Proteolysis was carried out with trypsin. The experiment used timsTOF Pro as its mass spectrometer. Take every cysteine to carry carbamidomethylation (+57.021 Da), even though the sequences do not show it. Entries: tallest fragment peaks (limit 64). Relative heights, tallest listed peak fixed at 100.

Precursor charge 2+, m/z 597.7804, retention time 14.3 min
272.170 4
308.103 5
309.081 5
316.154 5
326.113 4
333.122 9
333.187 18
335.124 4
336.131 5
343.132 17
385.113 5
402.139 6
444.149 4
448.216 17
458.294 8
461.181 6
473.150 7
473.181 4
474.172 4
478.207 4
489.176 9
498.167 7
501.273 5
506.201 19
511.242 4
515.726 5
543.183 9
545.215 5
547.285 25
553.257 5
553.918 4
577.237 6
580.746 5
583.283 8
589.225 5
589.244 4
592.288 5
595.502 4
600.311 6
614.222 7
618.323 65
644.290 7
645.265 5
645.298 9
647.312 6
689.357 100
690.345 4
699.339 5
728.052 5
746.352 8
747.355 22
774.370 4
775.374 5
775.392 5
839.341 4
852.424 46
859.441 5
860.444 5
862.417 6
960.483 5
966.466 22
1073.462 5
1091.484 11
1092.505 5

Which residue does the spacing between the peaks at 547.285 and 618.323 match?
For a gap of 71.038, the match is alanine (A), with residue mass 71.037.

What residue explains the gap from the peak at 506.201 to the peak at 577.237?
The peaks are 71.036 apart, matching alanine (A) with residue mass 71.037.

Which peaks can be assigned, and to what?
ion	m/z
y3	333.19
y4	448.22
y5	547.29
y6	618.32
y7	689.36
y8	852.42
y9	966.47
b4	506.20
b5	577.24
y6-H2O	600.31
b3-NH3	326.11
b4-NH3	489.18
a4	478.21

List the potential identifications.
NNNYAAVDASR
Match probability: 0.99

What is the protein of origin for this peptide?
Uncharacterized protein (XAT740_LOCUS18498, A0A814P721, Adineta ricciae), residues 650 to 660.

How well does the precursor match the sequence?
The mass error is +3.1 ppm, as the calculated m/z is 597.7785.